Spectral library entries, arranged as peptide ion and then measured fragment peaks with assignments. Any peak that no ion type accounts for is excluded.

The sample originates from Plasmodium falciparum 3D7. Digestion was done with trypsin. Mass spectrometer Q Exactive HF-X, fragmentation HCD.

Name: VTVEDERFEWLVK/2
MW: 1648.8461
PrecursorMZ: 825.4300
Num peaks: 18
129.103 100 y1-18
130.087 51 y1-17
147.113 86 y1
159.092 91 immonium W
201.124 33 b2
246.182 47 y2
359.267 14 y3
411.225 9 y6(2+)
545.342 9 y4
553.802 11 y8(2+)
562.262 11 internal-ERFE
646.296 12 b10(2+)
1105.510 41 b9
1291.590 36 b10
1350.666 13 y10
1376.676 15 a11
1404.680 43 b11
1503.760 23 b12
Posterior probability: 99%

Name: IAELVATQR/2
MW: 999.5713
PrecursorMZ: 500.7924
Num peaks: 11
72.082 39 immonium V
86.097 100 immonium L/I
185.129 52 b2
314.172 28 b3
404.227 13 y3
413.241 5 internal-AELV
475.264 40 y4
574.332 40 y5
687.412 22 y6
816.456 33 y7
887.488 16 y8
Posterior probability: 99%

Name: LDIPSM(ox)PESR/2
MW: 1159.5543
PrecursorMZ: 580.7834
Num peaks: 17
84.045 6 immonium E-18
86.097 100 immonium L/I
88.040 4 immonium D
201.124 7 a2
229.119 17 b2
262.151 8 y2
314.115 2 internal-PSM(ox)-18
332.130 2 internal-PSM(ox)
378.188 5 y7-64(2+)
410.188 24 y7(2+)
488.247 8 y4
635.283 2 y5
658.318 2 y6-64
722.313 5 y6
755.369 25 y7-64
819.367 31 y7
932.449 1 y8
Posterior probability: 99%

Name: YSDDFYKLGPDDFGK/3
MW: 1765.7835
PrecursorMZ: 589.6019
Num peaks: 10
129.102 27 y1-18
136.076 100 immonium Y
318.093 5 internal-SDD
351.203 10 y3
466.233 3 y4
643.821 2 y11(2+)
678.307 3 y6
735.331 11 y7
848.411 10 y8
976.513 6 y9
Posterior probability: 99%

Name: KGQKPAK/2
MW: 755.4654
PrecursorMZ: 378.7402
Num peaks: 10
70.066 21 immonium P
84.045 28 immonium Q-17
84.082 76 immonium K-17
129.103 100 y1-18
130.087 54 y1-17
147.113 77 y1
218.151 13 y2
521.322 9 b5-18
539.332 15 b5
628.381 4 y6
Posterior probability: 90%